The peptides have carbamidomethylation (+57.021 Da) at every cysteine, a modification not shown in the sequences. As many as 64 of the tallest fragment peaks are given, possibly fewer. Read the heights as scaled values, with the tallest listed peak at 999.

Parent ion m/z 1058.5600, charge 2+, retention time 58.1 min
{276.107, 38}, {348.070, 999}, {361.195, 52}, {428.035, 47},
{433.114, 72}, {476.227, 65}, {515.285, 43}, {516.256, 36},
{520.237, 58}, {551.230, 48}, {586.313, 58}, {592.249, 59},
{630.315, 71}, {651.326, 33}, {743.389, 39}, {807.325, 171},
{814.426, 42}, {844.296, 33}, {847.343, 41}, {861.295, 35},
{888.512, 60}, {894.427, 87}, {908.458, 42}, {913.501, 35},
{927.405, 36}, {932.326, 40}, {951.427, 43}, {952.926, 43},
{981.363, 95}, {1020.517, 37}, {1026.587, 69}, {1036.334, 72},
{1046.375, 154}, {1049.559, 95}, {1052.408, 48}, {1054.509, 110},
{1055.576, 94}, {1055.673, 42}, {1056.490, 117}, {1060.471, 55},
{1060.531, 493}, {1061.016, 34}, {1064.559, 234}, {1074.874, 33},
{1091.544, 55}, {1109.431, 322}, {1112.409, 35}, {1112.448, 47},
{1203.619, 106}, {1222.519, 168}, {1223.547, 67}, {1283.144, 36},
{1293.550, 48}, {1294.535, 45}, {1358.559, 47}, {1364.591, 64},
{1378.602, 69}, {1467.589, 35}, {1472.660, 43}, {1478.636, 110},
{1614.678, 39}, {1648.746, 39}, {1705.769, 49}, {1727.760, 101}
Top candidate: KASLDDLAVLTGAEVISEER
Chance of being right: 90%
Also possible: nothing close
Modifications: none | Elemental formula: C90H154N24O34
Ion assignments: [(1203.619, "y11+"), (1049.559, "p-H2O++"), (630.315, "b6+"), (1026.587, "b10+"), (520.237, "y4+"), (515.285, "b5+"), (814.426, "b8+"), (743.389, "b7+"), (913.501, "b9+")]

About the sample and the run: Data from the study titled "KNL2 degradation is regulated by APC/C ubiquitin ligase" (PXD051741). The sample comes from Arabidopsis thaliana. Conditions of this sample: extract: IgG bead affinity purification, in-gel tryptic digest. The peptides result from digestion with trypsin. Tandem mass spectra were obtained on maXis.